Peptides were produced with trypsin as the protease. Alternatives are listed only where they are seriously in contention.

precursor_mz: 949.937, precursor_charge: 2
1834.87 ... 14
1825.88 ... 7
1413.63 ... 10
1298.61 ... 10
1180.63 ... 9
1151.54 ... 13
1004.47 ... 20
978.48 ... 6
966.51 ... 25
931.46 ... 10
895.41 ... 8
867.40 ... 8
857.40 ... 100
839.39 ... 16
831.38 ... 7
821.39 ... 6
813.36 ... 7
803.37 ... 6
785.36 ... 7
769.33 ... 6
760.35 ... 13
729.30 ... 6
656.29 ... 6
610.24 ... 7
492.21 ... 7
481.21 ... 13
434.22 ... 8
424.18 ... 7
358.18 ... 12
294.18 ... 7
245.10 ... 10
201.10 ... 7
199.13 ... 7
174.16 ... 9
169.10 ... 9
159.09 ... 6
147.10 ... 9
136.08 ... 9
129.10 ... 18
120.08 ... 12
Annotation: 434.22: y4, 760.35: y7, 857.40: y8, 1004.47: y9, 1151.54: y10, 1298.61: y11, 1413.63: y12, 358.18: b3, 895.41: b7, 839.39: y8-H2O, 867.40: y15-H2O 2+, 294.18: b3-CH4SO, 978.48: b8-CH4SO, 424.18: int PPND, 481.21: int PPNDG, 610.24: int PPNDGE, 120.08: immonium F
Peptide call: M(ox)PIQDFFFPPNDGETK
Confidence in the match: 0.99
Modifications: oxidation on M1 | Chemical formula: C87H123N19O27S | Theoretical neutral mass: 1897.8557 Da | Matched intensity: 56% | Bond coverage: 8 of 15 | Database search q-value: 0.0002 | Precursor neutral mass: 1897.859 Da | Stretches of unproven order: M1-I3, P10-D12, G13-K16